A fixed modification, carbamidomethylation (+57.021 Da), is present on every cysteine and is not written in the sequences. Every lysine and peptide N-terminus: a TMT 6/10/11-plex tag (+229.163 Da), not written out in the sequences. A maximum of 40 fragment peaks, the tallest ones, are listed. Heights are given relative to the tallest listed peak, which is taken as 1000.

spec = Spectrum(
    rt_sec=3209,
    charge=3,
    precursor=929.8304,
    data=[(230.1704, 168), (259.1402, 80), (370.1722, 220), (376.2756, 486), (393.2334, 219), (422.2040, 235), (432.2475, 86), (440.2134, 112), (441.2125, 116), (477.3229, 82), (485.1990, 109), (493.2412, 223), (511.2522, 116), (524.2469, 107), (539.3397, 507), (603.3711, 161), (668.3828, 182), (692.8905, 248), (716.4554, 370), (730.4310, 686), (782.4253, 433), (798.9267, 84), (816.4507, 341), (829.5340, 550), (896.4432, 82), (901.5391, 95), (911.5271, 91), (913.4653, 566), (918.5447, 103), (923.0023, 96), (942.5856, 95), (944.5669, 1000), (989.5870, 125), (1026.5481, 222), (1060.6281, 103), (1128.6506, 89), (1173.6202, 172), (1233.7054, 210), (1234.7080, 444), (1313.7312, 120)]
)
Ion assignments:
y1: 376.28
y2: 539.34
y3: 668.38
y4: 782.43
y5: 913.47
y6: 1026.55
y7: 1173.62
b1: 393.23
b3: 603.37
b4: 716.46
b5: 829.53
b6: 944.57
b8: 1128.65
b10: 1313.73
y5-NH3: 896.44
int(PSGQ): 370.17
int(PSGQA): 441.21
intact tag: 230.17
Top hit: YPLIIDPSGQATEFIMNEYK
Match confidence: near certain
Lower-ranked matches: none
Monoisotopic mass: 2786.4606 Da; Bond coverage: 14 of 19; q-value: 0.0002; Neutral mass: 2786.469 Da
Looks chimeric with: FLSEVLAAQEAQSQLLVPEQK (3+), giving y4 730.43, b6 918.54, y6 942.59, b7 989.59, b8 1060.63

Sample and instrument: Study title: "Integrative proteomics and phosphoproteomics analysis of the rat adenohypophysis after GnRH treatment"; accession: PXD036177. The biological source of the sample is Rattus norvegicus. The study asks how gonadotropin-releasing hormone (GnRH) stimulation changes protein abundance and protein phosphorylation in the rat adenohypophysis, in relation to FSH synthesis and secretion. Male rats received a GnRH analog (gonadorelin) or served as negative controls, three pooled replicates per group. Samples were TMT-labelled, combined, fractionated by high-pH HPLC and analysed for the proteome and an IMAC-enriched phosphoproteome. Conditions of this sample: material: adenohypophysis; multiplexed conditions: negative control and GnRH (gonadorelin) treated. Proteins were cut into peptides with trypsin. For these measurements the instrument was Q Exactive HF and fragmentation was done by HCD.